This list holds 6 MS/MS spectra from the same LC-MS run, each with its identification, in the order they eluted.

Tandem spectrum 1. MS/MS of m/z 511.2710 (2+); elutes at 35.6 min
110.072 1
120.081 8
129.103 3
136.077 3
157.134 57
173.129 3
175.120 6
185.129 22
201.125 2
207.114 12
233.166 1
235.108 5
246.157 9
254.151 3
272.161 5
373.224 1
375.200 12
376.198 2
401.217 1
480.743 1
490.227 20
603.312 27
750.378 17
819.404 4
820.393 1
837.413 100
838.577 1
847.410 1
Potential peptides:
1. AISFIDEAR 0.99
Molecular formula: C45H72N12O15
Identified fragments:
Imm-F 120.081
a2 157.134
internal IS-CO 173.129
y1 175.120
b2 185.129
internal IS 201.125
internal SF-CO 207.114
internal SF 235.108
y2 246.157
b3-H2O 254.151
b3 272.161
y3 375.200
b4-H2O 401.217
y4 490.227
y5 603.312
y6 750.378
y7-H2O 819.404
y7-NH3 820.393
y7 837.413

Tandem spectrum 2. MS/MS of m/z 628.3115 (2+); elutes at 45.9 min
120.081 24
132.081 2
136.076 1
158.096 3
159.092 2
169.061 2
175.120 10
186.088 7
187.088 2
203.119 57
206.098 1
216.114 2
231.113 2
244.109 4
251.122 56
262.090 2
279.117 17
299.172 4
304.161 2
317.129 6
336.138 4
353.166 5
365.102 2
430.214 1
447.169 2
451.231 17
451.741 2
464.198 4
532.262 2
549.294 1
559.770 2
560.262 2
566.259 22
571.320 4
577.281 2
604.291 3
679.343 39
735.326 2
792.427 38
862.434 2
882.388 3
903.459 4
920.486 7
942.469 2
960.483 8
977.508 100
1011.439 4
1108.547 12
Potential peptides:
1. FMGQLLDFER 0.99
Molecular formula: C57H86N14O16S
Identified fragments:
Imm-F 120.081
y1 175.120
internal GQ 186.088
a2 251.122
b2 279.117
internal GQL 299.172
y2 304.161
internal MGQ 317.129
b3 336.138
internal MGQL 430.214
b4-NH3 447.169
y3 451.231
y7-H2O++ 451.741
b4 464.198
y4 566.259
b5 577.281
y5 679.343
y6 792.427
y7-NH3 903.459
y7 920.486
y8-NH3 960.483
y8 977.508
y9 1108.547

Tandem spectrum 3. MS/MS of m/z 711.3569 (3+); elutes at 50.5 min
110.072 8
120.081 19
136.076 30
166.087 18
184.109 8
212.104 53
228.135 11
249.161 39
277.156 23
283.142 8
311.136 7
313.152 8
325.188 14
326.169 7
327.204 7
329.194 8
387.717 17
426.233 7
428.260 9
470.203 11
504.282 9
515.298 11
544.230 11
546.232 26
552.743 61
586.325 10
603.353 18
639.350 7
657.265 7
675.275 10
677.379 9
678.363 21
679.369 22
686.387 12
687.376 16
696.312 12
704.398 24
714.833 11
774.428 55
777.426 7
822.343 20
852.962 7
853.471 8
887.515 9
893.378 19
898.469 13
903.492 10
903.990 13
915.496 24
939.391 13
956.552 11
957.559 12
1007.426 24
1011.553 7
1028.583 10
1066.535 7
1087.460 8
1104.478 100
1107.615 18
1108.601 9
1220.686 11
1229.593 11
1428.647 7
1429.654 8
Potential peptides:
1. YILNVTPNLPNAFEHGGEF 0.99
Molecular formula: C99H142N24O29
Taxon: Homo sapiens
Identified fragments:
Imm-H 110.072
Imm-F 120.081
Imm-Y 136.076
y1 166.087
internal PN-CO 184.109
internal PN 212.104
internal LN 228.135
a2 249.161
b2 277.156
internal PNA 283.142
internal TPN 313.152
internal PNL 325.188
internal LNV 327.204
internal TPNL 426.233
b4 504.282
y10-NH3++ 544.230
y5 546.232
y10++ 552.743
b5-NH3 586.325
b5 603.353
y6-H2O 657.265
y6 675.275
b6-H2O 686.387
b6-NH3 687.376
internal PNAFEH 696.312
b6 704.398
y13++ 714.833
y7 822.343
y8 893.378
b8-NH3 898.469
b8 915.496
y9 1007.426
b9-NH3 1011.553
b9 1028.583
p++ 1066.535
y10-NH3 1087.460
y10 1104.478
b10-H2O 1107.615
b10-NH3 1108.601
y13 1428.647
y13 13C 1429.654

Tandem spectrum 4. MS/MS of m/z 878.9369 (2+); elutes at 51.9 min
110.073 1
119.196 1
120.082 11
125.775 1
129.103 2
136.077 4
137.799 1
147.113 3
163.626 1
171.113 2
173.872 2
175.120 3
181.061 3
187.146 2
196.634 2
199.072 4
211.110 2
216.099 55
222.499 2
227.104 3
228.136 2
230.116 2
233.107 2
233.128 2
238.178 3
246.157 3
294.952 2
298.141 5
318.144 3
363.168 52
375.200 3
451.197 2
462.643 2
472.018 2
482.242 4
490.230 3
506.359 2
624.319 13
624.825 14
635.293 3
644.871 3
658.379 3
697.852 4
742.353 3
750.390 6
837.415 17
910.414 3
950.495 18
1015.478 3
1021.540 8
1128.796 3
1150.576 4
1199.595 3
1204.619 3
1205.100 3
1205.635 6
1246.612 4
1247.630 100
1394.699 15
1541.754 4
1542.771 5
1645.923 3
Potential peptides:
1. SQFFPEAISFIDEAR 0.99
Molecular formula: C81H117N19O25
Identified fragments:
Imm-F 120.082
y1 175.120
b2-NH3 199.072
b2 216.099
internal PE 227.104
y2 246.157
internal PEA 298.141
b3 363.168
y3 375.200
y4 490.230
y11++ 624.319
y11++ 13C 624.825
y12++ 697.852
y6 750.390
y7 837.415
y8 950.495
y9 1021.540
y10 1150.576
y11 1247.630
y12 1394.699
y13 1541.754

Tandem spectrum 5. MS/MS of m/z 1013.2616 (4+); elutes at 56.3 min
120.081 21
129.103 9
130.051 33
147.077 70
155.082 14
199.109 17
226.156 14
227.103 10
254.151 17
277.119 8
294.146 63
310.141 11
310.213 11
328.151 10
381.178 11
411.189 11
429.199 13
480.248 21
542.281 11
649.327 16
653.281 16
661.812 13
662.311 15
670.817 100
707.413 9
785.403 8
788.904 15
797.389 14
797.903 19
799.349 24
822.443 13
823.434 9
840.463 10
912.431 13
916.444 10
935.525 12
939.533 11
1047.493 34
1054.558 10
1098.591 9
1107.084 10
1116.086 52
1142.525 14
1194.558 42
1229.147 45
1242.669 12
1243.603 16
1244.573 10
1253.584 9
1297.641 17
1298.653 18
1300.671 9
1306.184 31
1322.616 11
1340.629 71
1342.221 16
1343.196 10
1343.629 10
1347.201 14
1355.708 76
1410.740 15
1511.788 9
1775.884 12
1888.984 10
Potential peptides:
1. LTLVFEHVDQDLTTYLDKVPEPGVPTETIKDMMFQ 0.99
Molecular formula: C183H285N41O58S2
Taxon: Homo sapiens
Identified fragments:
Imm-F 120.081
y1-NH3 130.051
y1 147.077
internal PG 155.082
internal PT 199.109
internal PE 227.103
internal PGV 254.151
y2-NH3 277.119
y2 294.146
internal PTE-H2O 310.141
b3-H2O 310.213
internal PTE 328.151
internal PEPG 381.178
internal PTET 429.199
internal PEPGV 480.248
internal PTETI 542.281
b11++ 649.327
y11-H2O++ 661.812
y11-NH3++ 662.311
y11++ 670.817
y14++ 797.389
b14-H2O++ 797.903
y6 799.349
b7-H2O 822.443
b7 840.463
y7 912.431
b8 939.533
b9 1054.558
b19-H2O++ 1107.084
b19++ 1116.086
y9 1142.525
b21++ 1229.147
b11 1297.641
b11 13C 1298.653
b23++ 1306.184
y11-H2O 1322.616
y11 1340.629
b24-NH3++ 1347.201
b24++ 1355.708
b12 1410.740
b13 1511.788
b15 1775.884
b16 1888.984

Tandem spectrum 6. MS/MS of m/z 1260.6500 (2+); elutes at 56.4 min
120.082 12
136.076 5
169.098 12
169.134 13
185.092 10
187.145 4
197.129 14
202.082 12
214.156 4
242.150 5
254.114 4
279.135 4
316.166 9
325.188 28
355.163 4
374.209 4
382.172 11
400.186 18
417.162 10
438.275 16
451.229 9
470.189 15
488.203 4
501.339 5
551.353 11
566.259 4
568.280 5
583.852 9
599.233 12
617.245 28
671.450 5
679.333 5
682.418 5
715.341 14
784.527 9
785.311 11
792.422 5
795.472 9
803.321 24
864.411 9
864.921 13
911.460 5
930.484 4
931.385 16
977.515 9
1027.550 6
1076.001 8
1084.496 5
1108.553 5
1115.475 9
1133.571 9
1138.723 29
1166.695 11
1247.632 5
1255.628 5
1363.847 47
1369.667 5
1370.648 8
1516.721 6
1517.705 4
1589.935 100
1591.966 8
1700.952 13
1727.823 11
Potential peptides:
1. DEATAEWQPEPGAPASVLGLLLQK 0.90
Molecular formula: C113H178N28O37
Taxon: Homo sapiens
Identified fragments:
internal AP 169.098
internal LQ-CO 214.156
internal LQ 242.150
internal QPE 355.163
b4 417.162
b5-H2O 470.189
b5 488.203
y4 501.339
b6-H2O 599.233
b6 617.245
y6 671.450
y14++ 682.418
y7 784.527
b7-H2O 785.311
y16++ 795.472
b7 803.321
b8 931.385
y11 1138.723
y14 1363.847
y16 1589.935
y17-NH3 1700.952

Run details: The sample derives from Homo sapiens. Fragmentation | HCD.